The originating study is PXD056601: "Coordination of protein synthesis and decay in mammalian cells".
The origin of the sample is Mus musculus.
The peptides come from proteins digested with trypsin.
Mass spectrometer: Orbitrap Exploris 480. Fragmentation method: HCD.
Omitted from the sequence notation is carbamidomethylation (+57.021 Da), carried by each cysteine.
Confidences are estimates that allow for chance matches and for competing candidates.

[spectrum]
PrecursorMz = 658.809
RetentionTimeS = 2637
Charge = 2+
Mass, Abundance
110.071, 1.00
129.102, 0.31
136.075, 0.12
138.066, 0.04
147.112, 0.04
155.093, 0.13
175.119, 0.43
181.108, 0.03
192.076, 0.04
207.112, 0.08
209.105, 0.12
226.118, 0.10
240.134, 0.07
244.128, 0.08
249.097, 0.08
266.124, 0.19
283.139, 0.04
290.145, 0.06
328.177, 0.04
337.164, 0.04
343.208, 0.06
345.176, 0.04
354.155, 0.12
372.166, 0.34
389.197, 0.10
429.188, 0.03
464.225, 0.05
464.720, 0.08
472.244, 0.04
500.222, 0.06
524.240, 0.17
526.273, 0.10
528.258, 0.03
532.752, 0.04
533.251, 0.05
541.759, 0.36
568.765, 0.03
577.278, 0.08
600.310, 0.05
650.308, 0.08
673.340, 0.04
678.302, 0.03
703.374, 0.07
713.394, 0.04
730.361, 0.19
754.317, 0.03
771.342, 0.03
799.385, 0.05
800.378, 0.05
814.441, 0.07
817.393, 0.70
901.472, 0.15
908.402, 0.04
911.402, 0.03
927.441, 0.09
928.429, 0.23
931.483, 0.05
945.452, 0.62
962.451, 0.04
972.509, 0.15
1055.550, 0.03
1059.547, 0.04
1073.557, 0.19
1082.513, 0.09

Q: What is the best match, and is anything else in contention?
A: YAHQSGFHVDR (99%)

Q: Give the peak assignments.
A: imm. H at 110.071 | imm. Y at 136.075 | y1 at 175.119 | internal-AH-CO at 181.108 | a2 at 207.112 | internal-AH at 209.105 | internal-HQ at 266.124 | y2 at 290.145 | internal-AHQ at 337.164 | b3-H2O at 354.155 | b3 at 372.166 | internal-SGFH at 429.188 | y8-H2O^2 at 464.225 | y8-NH3^2 at 464.720 | b4 at 500.222 | y4 at 526.273 | y9-H2O^2 at 532.752 | y9-NH3^2 at 533.251 | y9^2 at 541.759 | y10-NH3^2 at 568.765 | y10^2 at 577.278 | y5 at 673.340 | y6 at 730.361 | y7-H2O at 799.385 | y7 at 817.393 | y8-H2O at 927.441 | y8-NH3 at 928.429 | y8 at 945.452 | y9 at 1082.513

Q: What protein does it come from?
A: Isoleucine--tRNA ligase, cytoplasmic (Iars1, Q8BU30), residues 71 to 81.

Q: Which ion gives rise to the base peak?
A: m/z 110.071 corresponds to imm. H, i.e. the immonium ion of histidine.